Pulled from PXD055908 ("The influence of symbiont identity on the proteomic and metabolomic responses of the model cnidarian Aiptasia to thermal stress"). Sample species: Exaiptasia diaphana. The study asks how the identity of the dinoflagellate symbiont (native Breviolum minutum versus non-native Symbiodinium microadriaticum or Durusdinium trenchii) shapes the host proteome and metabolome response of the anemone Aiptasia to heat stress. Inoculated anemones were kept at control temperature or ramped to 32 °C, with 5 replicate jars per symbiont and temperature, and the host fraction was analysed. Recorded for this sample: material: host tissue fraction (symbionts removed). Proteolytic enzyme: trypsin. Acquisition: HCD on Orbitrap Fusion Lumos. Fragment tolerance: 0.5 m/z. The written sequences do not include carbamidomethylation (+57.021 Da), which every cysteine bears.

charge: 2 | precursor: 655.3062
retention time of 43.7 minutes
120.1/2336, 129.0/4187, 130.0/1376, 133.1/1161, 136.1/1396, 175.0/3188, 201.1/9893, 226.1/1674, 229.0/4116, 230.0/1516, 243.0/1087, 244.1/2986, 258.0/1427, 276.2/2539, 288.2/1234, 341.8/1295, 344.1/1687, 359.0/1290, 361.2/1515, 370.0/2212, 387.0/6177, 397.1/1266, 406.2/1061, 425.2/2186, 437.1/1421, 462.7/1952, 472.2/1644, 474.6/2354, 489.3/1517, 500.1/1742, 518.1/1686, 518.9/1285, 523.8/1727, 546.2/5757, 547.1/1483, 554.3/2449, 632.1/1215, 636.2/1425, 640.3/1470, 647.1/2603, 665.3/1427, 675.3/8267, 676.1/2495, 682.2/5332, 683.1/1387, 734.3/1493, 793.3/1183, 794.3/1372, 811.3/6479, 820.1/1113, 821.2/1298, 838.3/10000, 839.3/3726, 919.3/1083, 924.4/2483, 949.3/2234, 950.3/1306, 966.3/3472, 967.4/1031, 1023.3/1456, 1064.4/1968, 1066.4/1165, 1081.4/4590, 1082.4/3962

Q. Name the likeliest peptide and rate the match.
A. DLDQYEGNVTR, probability 99%

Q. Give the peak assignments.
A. 175.0: y1 | 276.2: y2 | 489.3: y4 | 546.2: y5 | 675.3: y6 | 838.3: y7 | 966.3: y8 | 1081.4: y9 | 229.0: b2 | 344.1: b3 | 472.2: b4 | 821.2: b7 | 258.0: y2-H2O | 1064.4: y9-NH3 | 201.1: a2 | 136.1: imm Y | 547.1: y5 13C | 676.1: y6 13C | 839.3: y7 13C | 967.4: y8 13C | 1082.4: y9 13C